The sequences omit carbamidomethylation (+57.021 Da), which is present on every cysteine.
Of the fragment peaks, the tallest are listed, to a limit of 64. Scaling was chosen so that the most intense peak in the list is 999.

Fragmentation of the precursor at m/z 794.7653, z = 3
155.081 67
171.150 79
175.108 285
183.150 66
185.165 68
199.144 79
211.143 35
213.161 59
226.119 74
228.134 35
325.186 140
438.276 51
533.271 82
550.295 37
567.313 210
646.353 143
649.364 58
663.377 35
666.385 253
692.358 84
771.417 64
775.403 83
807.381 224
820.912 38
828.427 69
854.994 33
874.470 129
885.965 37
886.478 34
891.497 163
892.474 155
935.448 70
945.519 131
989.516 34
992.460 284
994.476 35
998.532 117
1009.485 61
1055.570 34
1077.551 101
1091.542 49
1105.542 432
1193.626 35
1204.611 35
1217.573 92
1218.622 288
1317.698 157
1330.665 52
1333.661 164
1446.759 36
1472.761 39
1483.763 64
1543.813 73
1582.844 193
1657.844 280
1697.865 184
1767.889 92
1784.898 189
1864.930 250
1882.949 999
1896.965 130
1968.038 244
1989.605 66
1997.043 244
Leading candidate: GPAPLNLEVPPHNFVDQGILVVG
Estimated confidence: firm
Elemental formula: C110H172N28O31 | Theoretical neutral mass: 2381.2743 Da | Error: -0.1 ppm | Explained intensity: 43% | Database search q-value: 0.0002 | Organism: Trichoplusia ni | Measured neutral mass: 2381.274 Da | Order not fixed by the main ion series: G1-P2, P4-N6, E8-V9, P10-F14, Q17-G18, L20-V21, V22-G23
Peak annotations: b2 at 155.08, y2 at 175.11, b3 at 226.12, int. PLN at 325.19, b6-NH3 at 533.27, b6 at 550.30, int. PLNLE at 567.31, b7-NH3 at 646.35, b7 at 663.38, int. PLNLEV at 666.39, b8-NH3 at 775.40, b9-NH3 at 874.47, b9 at 891.50, b19-H2O²⁺ at 989.52, b19²⁺ at 998.53, b14 at 1483.76, b15 at 1582.84, b16 at 1697.87, b18-H2O at 1864.93, b18 at 1882.95

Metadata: Species in the dataset: Spodoptera frugiperda and Trichoplusia ni. Experimental condition: strain: High Five; material: cells; extract: tryptic peptides, high pH reversed-phase prefractionated; method: MaxQuant Andromeda peak list, HCD FTMS. Digestion enzyme: trypsin. Fragments with a clear isotope pattern were recalculated as singly charged ions.